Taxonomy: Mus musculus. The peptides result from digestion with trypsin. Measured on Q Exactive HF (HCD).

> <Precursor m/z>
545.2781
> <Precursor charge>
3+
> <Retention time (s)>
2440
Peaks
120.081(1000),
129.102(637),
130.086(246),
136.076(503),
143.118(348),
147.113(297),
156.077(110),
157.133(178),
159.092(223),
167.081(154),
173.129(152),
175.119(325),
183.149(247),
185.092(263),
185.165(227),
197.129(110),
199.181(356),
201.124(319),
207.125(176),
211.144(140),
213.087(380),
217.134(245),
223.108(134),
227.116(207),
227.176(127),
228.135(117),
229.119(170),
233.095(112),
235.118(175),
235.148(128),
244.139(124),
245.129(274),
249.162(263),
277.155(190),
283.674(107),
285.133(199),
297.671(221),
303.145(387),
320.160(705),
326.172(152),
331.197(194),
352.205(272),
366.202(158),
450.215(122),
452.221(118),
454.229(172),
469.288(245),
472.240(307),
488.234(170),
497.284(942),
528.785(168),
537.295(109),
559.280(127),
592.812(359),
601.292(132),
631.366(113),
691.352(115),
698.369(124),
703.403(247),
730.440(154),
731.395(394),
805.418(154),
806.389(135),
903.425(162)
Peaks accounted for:
- imm(F), 120.081
- b5, 497.284
- b7, 731.395
- y2, 303.145
- b11++, 592.812
- b9++, 472.240
- a7, 703.403
- a5, 469.288
- b6++, 297.671
- b2-NH3, 227.116
- y2-H2O, 285.133
- int. PDIQ, 454.229
- b10++, 528.785
- y7, 903.425
- b7++, 366.202
- int. PDI, 326.172
- y6, 806.389
- b2, 244.139
- y3, 450.215
- y7++, 452.221
- y5, 691.352
Likeliest peptide: SRPGVPHPDIQFHF, probability 0.99
Bonds covered: 9 of 13; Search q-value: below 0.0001; Measured neutral mass: 1632.812 Da; Cleavage: one end was not made by the enzyme; Residues the ladder does not order: S1-R2, P3-V5, H13-F14